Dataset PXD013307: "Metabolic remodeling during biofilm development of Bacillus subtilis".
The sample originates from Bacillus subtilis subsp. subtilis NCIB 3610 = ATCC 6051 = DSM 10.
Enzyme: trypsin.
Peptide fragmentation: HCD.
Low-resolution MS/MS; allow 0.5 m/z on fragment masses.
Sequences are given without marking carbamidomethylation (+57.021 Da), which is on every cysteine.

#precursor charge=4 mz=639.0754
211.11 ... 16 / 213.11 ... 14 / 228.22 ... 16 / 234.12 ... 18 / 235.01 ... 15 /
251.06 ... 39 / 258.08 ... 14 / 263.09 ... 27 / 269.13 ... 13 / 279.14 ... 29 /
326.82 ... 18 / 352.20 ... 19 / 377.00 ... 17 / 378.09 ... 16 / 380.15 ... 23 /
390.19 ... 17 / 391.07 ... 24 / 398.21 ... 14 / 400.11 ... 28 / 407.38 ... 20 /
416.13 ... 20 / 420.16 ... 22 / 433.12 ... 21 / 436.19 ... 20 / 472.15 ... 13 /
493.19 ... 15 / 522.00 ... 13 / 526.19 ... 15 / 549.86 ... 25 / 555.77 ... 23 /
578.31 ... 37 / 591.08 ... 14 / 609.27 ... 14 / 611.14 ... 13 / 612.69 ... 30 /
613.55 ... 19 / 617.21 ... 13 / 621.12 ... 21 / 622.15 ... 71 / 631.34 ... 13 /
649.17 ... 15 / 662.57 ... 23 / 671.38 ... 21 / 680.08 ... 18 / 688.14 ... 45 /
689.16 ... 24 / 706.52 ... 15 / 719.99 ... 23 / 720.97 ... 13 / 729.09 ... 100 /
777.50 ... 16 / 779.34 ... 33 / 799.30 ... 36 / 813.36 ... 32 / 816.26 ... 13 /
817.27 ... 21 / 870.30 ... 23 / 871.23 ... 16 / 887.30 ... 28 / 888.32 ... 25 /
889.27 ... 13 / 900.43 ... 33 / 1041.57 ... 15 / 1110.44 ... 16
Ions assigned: -
Candidate peptides: no reliable match
Neutral mass: 2552.272 Da